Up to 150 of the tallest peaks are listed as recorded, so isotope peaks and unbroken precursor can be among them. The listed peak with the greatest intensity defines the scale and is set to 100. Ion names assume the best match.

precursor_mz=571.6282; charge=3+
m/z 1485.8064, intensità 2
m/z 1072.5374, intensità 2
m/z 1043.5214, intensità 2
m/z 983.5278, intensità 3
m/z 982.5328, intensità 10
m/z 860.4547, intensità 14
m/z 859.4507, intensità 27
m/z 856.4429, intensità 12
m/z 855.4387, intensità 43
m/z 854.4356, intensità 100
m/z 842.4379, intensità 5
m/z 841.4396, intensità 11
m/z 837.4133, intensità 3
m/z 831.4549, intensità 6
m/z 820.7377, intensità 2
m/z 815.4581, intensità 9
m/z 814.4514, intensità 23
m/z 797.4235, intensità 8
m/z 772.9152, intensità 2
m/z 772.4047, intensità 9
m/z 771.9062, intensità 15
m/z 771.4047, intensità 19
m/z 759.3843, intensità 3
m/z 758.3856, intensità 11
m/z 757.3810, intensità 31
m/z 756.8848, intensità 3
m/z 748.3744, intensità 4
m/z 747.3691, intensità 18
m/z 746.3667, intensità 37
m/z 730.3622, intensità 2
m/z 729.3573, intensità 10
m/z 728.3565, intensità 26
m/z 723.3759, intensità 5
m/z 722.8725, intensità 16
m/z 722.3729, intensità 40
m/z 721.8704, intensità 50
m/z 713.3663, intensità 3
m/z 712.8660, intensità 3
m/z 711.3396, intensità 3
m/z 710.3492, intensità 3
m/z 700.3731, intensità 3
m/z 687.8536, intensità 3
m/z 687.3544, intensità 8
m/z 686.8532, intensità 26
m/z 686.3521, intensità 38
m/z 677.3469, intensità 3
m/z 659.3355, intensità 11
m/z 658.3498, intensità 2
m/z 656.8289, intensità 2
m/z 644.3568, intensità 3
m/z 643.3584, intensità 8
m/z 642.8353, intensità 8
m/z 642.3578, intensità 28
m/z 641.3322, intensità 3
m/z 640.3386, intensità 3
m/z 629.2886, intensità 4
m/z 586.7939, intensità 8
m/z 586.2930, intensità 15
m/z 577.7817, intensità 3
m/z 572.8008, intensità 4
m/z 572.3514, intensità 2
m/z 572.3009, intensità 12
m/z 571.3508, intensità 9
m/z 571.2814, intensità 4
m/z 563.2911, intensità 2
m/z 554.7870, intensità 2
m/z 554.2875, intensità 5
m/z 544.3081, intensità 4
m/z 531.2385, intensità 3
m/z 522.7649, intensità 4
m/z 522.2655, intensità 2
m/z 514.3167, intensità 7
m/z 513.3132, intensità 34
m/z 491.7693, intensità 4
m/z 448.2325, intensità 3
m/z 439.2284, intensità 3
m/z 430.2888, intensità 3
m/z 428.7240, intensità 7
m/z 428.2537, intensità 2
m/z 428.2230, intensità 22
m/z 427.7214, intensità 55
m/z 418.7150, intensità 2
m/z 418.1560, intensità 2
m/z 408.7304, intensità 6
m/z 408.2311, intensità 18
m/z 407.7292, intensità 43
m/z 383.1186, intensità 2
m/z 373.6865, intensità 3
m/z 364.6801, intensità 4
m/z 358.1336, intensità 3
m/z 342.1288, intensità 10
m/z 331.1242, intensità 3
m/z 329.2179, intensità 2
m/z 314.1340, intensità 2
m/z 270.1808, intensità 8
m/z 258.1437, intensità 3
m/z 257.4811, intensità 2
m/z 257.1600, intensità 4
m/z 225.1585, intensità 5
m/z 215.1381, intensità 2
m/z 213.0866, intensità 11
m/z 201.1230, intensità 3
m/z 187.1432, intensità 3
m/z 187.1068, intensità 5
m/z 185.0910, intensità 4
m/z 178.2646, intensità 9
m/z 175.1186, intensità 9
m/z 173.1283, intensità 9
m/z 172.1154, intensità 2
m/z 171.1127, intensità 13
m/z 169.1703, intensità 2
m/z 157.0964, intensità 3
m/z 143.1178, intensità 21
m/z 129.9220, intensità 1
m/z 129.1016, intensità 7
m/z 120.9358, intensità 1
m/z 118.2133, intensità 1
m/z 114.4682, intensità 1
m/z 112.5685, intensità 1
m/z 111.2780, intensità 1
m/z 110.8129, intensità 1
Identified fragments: 175.1186 -> y(1) +R; 513.3132 -> y(4) +PQL; 257.1600 -> y(4)^2; 642.3578 -> y(5) +E; 757.3810 -> y(6) +D; 854.4356 -> y(7) +P; 427.7214 -> y(7)^2; 329.2179 -> b(3) +KSL; 544.3081 -> b(5) +SQ; 659.3355 -> b(6) +D; 746.3667 -> b(7) +S; 373.6865 -> b(7)^2; 859.4507 -> b(8) +I; 837.4133 -> y(7)-17; 418.7150 -> y(7)-18^2; 728.3565 -> b(7)-18; 364.6801 -> b(7)-18^2; 841.4396 -> b(8)-18; 831.4549 -> a(8); 173.1283 -> internal-SL-28; 185.0910 -> internal-PD-28; 201.1230 -> internal-SL; 213.0866 -> internal-PD; 331.1242 -> internal-SQD; 342.1288 -> internal-PDE; 418.1560 -> internal-SQDS; 428.2230 -> y(7)^2 M+1; 428.7240 -> y(7)^2 M+2; 514.3167 -> y(4) M+1; 643.3584 -> y(5) M+1; 644.3568 -> y(5) M+2; 729.3573 -> b(7)-18 M+1; 730.3622 -> b(7)-18 M+2; 747.3691 -> b(7) M+1; 748.3744 -> b(7) M+2; 758.3856 -> y(6) M+1; 759.3843 -> y(6) M+2; 842.4379 -> b(8)-18 M+1; 855.4387 -> y(7) M+1; 856.4429 -> y(7) M+2; 860.4547 -> b(8) M+1
First choice: KSLSQDSIPDEPQLR
Match probability: 90%
Modifications: none | Precursor error: -6.6 ppm | Intensity explained: 51% | Bonds covered: 9 of 14 | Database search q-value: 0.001

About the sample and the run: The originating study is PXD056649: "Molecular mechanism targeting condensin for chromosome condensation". Organism of origin: Saccharomyces cerevisiae. Digest: trypsin. Instrument of acquisition: Orbitrap Fusion Lumos.